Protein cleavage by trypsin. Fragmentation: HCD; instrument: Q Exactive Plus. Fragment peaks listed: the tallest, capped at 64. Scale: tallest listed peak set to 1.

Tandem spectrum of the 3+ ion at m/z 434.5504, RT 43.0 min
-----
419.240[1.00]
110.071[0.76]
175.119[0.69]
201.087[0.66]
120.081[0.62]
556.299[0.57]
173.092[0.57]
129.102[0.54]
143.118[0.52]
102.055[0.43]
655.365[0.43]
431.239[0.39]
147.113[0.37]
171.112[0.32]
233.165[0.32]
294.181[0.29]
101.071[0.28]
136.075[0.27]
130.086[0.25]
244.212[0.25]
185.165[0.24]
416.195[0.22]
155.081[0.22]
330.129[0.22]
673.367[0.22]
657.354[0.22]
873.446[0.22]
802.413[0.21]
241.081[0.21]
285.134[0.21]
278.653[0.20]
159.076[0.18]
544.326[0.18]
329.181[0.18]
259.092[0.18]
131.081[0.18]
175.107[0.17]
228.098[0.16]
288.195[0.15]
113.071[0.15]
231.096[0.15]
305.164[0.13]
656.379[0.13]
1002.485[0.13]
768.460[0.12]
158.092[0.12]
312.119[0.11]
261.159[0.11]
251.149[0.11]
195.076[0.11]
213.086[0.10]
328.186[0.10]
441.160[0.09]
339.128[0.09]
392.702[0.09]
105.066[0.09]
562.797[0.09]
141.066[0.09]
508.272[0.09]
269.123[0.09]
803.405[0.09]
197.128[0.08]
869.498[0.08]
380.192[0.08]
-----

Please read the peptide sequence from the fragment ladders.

The precursor m/z of 434.5504 at charge 3+ translates to a neutral mass of 1300.629 Da.

y ladder from the C-terminus, baseline water + proton = 19.018:
y1 147.113: +128.095 = K
y2 294.181: +147.068 = F
y3 431.239: +137.058 = H
y4 544.326: +113.087 = L/I
y5 673.367: +129.041 = E
y6 802.413: +129.046 = E
y7 873.446: +71.033 = A
y8 1002.485: +129.039 = E
From the last y ion to the whole peptide (MH+): 299.15 = perhaps L/I + W (order unknown)

Together the steps give <299.15>EAEELHFK, with each open stretch written as its mass. Mass does not tell L from I, so L stands for either.

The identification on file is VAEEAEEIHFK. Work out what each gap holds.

- VAE: calculated 299.148, observed 299.15
Whole peptide: calculated 1300.630 Da, measured 1300.629.

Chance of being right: 0.99
Annotated peaks: 147.113 [y1] | 294.181 [y2] | 431.239 [y3] | 544.326 [y4] | 673.367 [y5] | 802.413 [y6] | 873.446 [y7] | 1002.485 [y8] | 171.112 [b2] | 129.102 [y1-H2O] | 130.086 [y1-NH3] | 328.186 [y5-H2O²⁺] | 392.702 [y6-H2O²⁺] | 143.118 [a2] | 312.119 [int AEE-H2O] | 330.129 [int AEE] | 380.192 [int EIH] | 102.055 [imm E] | 110.071 [imm H] | 120.081 [imm F]